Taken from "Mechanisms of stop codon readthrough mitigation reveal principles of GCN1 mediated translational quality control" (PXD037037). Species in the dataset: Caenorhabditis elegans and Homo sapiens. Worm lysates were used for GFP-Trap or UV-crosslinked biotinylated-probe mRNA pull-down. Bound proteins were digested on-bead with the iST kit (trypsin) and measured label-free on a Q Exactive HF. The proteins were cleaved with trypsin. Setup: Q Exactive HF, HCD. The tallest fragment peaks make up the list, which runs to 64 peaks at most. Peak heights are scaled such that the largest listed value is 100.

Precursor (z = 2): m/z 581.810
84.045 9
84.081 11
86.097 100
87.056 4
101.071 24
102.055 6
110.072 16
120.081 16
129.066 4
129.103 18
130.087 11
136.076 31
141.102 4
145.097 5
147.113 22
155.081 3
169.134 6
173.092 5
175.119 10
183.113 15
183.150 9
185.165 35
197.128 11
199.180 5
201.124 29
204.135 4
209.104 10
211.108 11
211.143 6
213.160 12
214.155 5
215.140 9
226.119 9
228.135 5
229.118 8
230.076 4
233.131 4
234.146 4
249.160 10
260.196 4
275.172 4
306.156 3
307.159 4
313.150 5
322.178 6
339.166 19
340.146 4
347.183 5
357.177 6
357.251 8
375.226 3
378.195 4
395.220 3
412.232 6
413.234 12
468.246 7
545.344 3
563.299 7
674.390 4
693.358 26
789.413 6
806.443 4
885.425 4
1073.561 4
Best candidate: EVQLPQSFSK
Match confidence: near certain, 99%
Could also be: none
PTMs: none; Monoisotopic mass: 1161.6030 Da; Explained intensity: 56%; Protein match: Conserved oligomeric Golgi complex subunit 1 (cogc-1, G5EE66); Protein positions: 706-715; Organism: Caenorhabditis elegans; Residues the ladder does not order: E1-V2, P5-Q6, S7-F8
Fragment annotation: Imm-L/I (86.097); a2 (201.124); y6 (693.358); Imm-Q (101.071); y1 (147.113); b3-H2O (339.166); y1-H2O (129.103); Imm-F (120.081); Imm-K-NH3 (84.081); b2-H2O (211.108); y1-NH3 (130.087); int LP-CO (183.150); int PQ (226.119); Imm-E-H2O (84.045); b2 (229.118); y4 (468.246); a1 (102.055); y7-NH3 (789.413); b3 (357.177); int LP (211.143); int VQ (228.135); y6²⁺ (347.183); int PQS (313.150); y7 (806.443); y2 (234.146)